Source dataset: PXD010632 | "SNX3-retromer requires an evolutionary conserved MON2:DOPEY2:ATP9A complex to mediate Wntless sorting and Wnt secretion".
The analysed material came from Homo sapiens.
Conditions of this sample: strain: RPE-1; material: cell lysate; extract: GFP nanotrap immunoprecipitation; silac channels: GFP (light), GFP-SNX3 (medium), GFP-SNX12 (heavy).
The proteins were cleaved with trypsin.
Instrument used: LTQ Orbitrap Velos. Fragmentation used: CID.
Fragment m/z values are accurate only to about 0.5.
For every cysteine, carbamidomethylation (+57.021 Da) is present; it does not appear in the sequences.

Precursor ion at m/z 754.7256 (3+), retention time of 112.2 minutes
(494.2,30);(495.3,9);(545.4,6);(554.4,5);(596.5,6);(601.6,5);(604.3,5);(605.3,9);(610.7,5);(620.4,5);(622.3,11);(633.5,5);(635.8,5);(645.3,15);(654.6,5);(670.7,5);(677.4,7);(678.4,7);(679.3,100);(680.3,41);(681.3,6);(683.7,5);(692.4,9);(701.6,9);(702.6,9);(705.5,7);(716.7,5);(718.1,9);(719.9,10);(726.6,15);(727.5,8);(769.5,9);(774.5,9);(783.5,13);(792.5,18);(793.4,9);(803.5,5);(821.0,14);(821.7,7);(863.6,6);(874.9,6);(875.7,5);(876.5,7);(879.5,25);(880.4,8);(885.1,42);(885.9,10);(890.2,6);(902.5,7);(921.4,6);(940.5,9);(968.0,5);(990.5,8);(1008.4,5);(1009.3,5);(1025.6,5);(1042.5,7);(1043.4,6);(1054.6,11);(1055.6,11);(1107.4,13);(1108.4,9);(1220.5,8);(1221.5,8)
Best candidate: YTDHLQSYVIYSLGQPLEK(+8.01)
Conf.: secure, 99%
Elemental formula: C98[13C]6H156N22[15N]2O32
Matched intensity: 57%
Bond coverage: 8 of 18
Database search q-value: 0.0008
Protein match: Exocyst complex component 1 (EXOC1, Q9NV70)
Location: 759-777
Precursor neutral mass: 2261.155 Da
Residues the ladder does not order: Y1-Y8, S12-L13, P16-E18
Fragment ions: y4 (494.2); y4+i (495.3); b9(2+) (554.4); y5-H2O (604.3); y5-NH3 (605.3); b10(2+) (610.7); y5 (622.3); y6 (679.3); y6+i (680.3); b11(2+) (692.4); b13-H2O(2+) (783.5); b13(2+) or y7 (792.5); b14(2+) (821.0); y8 (879.5); y8+i (880.4); b15(2+) (885.1); b8 (1008.4); y9 (1042.5); b18(2+) (1054.6); b9 (1107.4); b9+i (1108.4); b10 (1220.5)